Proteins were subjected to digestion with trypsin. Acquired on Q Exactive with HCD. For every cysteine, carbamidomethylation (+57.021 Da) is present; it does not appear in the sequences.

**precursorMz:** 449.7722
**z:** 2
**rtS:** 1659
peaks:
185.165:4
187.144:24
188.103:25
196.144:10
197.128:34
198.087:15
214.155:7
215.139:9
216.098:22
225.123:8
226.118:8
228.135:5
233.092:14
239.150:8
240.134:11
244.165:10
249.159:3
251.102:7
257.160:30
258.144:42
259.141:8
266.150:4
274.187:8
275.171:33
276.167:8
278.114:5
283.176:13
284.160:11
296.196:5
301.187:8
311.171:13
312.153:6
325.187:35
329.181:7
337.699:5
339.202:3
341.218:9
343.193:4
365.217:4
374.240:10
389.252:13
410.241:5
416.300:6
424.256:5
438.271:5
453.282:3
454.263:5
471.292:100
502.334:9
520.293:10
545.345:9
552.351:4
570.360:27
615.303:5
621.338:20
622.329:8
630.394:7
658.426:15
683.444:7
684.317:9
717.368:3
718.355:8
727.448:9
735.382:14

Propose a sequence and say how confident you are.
{"NTLVPVQK": "very strong, 99%"}

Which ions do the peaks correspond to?
187.144,int TL-CO
188.103,a2
197.128,int VP
198.087,b2-H2O
215.139,int TL
216.098,b2
228.135,int VQ
257.160,y2-H2O
258.144,y2-NH3
275.171,y2
296.196,int VPV
301.187,a3
311.171,b3-H2O
312.153,b3-NH3
325.187,int PVQ
329.181,b3
374.240,y3
410.241,b4-H2O
424.256,int VPVQ
453.282,y4-H2O
454.263,y4-NH3
471.292,y4
570.360,y5
683.444,y6

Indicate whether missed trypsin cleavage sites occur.
The peptide contains none.

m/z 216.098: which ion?
Assignment for m/z 216.098: b2, i.e. the first 2 residues (NT), charge 1+.

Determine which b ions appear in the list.
b2 and b3.